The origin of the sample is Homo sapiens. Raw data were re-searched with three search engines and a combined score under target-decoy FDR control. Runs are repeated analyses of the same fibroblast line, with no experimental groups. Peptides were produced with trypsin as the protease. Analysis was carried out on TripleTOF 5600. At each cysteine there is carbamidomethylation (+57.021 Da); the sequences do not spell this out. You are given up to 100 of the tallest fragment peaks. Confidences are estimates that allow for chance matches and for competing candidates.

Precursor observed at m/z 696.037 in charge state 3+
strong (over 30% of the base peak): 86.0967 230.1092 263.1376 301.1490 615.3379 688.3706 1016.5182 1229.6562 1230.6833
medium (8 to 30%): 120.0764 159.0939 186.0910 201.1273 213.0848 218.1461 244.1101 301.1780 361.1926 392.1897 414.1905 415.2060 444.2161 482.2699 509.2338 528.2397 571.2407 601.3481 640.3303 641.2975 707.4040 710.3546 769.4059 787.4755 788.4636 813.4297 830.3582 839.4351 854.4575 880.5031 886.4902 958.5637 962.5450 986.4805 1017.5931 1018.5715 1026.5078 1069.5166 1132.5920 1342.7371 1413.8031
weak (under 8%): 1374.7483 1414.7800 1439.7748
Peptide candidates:
1. ISGWTQALPDMVVSHLFGK | 90%
Formula: C96H148N24O26S
Calculated mass: 2085.0717 Da
Matched intensity: 32%
Bonds covered: 8 of 18
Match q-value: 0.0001
Protein match: Protein NDRG1 (NDRG1, Q92597)
Position in protein: 180-198
Protein's organism: Homo sapiens
Observed mass: 2085.089 Da
Order taken from the database: I1-S2, G3-W4, T5-A7, M11-V13, H15-K19
Peak identities: y_11 = 1229.6562, imm. L/I = 86.0967, y_6 = 688.3706, y_5 = 601.3481, y_12 = 1342.7371, y_10 = 1132.5920, b_2 = 201.1273, b_4 = 444.2161, b_10 = 1069.5166, imm. W = 159.0939, y_5(2+) = 301.1780, y_15-NH3(2+) = 813.4297, b_8-H2O = 839.4351